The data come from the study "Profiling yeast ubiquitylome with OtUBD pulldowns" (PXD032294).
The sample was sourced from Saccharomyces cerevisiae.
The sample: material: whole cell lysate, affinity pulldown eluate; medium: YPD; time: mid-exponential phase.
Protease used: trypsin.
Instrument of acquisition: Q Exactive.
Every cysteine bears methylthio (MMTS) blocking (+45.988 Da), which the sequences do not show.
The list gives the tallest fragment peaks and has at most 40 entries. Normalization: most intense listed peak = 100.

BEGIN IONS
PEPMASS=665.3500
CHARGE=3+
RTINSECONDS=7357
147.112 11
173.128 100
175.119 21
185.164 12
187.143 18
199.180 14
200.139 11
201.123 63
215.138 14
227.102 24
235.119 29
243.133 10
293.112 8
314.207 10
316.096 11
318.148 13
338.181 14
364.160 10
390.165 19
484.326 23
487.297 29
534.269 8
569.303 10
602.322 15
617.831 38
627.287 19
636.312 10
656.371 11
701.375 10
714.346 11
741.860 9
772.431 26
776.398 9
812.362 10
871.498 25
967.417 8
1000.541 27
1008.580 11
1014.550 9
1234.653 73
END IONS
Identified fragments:
173.128  a2
175.119  y1
201.123  b2
215.138  int LE-CO
235.119  int PH
243.133  int LE
314.207  b3
318.148  int M(+15.99)GI
364.160  int PHE
487.297  y4
534.269  int PHEVA
569.303  y10++
602.322  y5
617.831  y11++
772.431  y7
776.398  y14++
871.498  y8
1000.541  y9
1234.653  y11
Possible identities:
#1 SLLEM(+15.99)GIPHEVAVDALQR, 99%
Chemical formula: C86H144N24O28S
Theoretical neutral mass: 1993.0303 Da
Share of listed intensity explained: 66%
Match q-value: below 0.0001
From protein: UBA domain-containing protein RUP1 (RUP1, Q12242)
Protein's organism: Saccharomyces cerevisiae
Precursor neutral mass: 1993.028 Da
Residues whose order the peaks leave open: S1-L2, M5-I7, A12-V13, A15-Q17